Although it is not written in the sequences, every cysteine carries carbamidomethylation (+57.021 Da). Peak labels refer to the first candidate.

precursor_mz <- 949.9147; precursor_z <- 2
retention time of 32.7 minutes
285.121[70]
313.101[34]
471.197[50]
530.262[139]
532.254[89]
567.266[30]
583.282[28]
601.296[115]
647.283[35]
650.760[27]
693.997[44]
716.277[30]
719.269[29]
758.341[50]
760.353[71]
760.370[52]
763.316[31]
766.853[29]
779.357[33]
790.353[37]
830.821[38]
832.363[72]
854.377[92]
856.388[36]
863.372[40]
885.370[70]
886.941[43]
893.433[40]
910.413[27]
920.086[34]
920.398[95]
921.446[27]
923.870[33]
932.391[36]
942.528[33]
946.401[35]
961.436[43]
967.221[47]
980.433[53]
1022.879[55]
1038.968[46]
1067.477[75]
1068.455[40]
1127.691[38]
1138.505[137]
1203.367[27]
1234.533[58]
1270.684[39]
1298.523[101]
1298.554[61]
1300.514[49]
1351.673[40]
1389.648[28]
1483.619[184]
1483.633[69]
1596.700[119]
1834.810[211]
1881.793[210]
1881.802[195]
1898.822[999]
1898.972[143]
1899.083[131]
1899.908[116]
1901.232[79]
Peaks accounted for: 532.254 y4 | 647.283 y5 | 760.370 y6 | 920.398 y7 | 1067.477 y8 | 1138.505 y9 | 1298.523 y10 | 1483.619 y12 | 1596.700 y13 | 530.262 b5 | 601.296 b6 | 832.363 b8 | 854.377 y14-NH3++ | 285.121 b3-H2O | 583.282 b6-H2O | 1234.533 b11-H2O | 1898.822 precursor
Peptide: SSQINACAFCLDM[Oxidation]HTK [0.99]
Modified residues: oxidation on M13; Elemental formula: C77H123N23O27S3; Calculated mass: 1897.8121 Da; Mass error: +1.5 ppm; Backbone bonds with an ion: 10 of 15; Precursor neutral mass: 1897.815 Da; Residues the ladder does not order: S1-Q3, M13-K16

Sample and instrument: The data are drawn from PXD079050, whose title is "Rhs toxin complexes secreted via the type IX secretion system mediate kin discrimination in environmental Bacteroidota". Organism of origin: Chryseobacterium nematophagum. The sample: material: culture supernatant (secreted proteins); time: overnight culture; extract: TCA precipitation. Proteins were digested with trypsin. Analysis was carried out on timsTOF HT.